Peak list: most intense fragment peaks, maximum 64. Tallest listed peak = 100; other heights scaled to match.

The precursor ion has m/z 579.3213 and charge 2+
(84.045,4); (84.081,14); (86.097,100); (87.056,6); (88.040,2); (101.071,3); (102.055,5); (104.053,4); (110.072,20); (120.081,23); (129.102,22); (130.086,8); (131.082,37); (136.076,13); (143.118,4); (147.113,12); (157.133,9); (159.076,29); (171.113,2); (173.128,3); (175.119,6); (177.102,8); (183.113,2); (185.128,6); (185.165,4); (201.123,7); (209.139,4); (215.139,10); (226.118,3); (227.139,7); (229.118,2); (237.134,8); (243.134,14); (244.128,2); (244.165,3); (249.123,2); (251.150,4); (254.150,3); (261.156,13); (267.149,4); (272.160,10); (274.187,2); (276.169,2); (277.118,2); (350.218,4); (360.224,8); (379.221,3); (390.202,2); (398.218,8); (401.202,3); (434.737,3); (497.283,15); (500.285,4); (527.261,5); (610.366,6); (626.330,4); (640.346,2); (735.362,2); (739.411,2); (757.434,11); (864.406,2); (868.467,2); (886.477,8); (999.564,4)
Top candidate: SALEFLHVNK
Assignment confidence: 99%
PTMs: none
Precursor mass error: +3.4 ppm
Explained intensity: 83%
Precursor neutral mass: 1156.628 Da
Order taken from the database: S1-A2
Explained peaks:
(84.045,4) imm(E-H2O); (84.081,14) imm(K-NH3); (86.097,100) imm(L/I); (87.056,6) imm(N); (88.040,2) unknown; (101.071,3) unknown; (102.055,5) imm(E); (104.053,4) unknown; (110.072,20) imm(H); (120.081,23) imm(F); (129.102,22) y1-H2O; (130.086,8) y1-NH3; (131.082,37) a2; (136.076,13) unknown; (143.118,4) unknown; (147.113,12) y1; (157.133,9) internal AL-CO; (159.076,29) b2; (171.113,2) unknown; (173.128,3) unknown; (175.119,6) unknown; (177.102,8) unknown; (183.113,2) unknown; (185.128,6) internal AL; (185.165,4) unknown; (201.123,7) unknown; (209.139,4) internal HV-CO; (215.139,10) internal LE-CO; (226.118,3) unknown; (227.139,7) unknown; (229.118,2) unknown; (237.134,8) internal HV; (243.134,14) internal LE; (244.128,2) y2-NH3; (244.165,3) a3; (249.123,2) internal EF-CO; (251.150,4) internal LH; (254.150,3) b3-H2O; (261.156,13) y2; (267.149,4) unknown; (272.160,10) b3; (274.187,2) unknown; (276.169,2) unknown; (277.118,2) internal EF; (350.218,4) internal LHV; (360.224,8) y3; (379.221,3) y6++; (390.202,2) internal LEF; (398.218,8) internal FLH; (401.202,3) b4; (434.737,3) y7-H2O++; (497.283,15) y4; (500.285,4) y8++; (527.261,5) internal EFLH; (610.366,6) y5; (626.330,4) unknown; (640.346,2) unknown; (735.362,2) unknown; (739.411,2) unknown; (757.434,11) y6; (864.406,2) unknown; (868.467,2) y7-H2O; (886.477,8) y7; (999.564,4) y8

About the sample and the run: Protease for the digest: trypsin. Spectra from Q Exactive, fragmentation method HCD.